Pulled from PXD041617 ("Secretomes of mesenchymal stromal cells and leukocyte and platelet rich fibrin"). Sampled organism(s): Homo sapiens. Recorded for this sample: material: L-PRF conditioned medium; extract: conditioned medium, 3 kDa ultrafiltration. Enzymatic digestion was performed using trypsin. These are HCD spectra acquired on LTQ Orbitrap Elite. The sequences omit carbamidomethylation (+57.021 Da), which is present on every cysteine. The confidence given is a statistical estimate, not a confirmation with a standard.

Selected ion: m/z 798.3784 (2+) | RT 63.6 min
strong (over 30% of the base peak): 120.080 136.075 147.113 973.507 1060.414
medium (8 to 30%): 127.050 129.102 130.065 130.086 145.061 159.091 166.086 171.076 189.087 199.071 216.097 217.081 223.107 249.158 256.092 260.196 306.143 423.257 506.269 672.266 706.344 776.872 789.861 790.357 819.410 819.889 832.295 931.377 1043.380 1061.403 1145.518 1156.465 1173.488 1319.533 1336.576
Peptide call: (+43.01)-RNNEDCVEIYIK [fair]
Measured neutral mass: 1594.742 Da
Assigned peaks: {"129.102": "y1-H2O", "130.086": "y1-NH3", "136.075": "immonium Y", "147.113": "y1", "260.196": "y2", "423.257": "y3", "672.266": "b5", "789.861": "prec-NH3++", "790.357": "prec-NH3++ iso1", "832.295": "b6", "931.377": "b7", "1043.380": "b8-NH3", "1060.414": "b8", "1156.465": "b9-NH3", "1173.488": "b9", "1319.533": "b10-NH3", "1336.576": "b10"}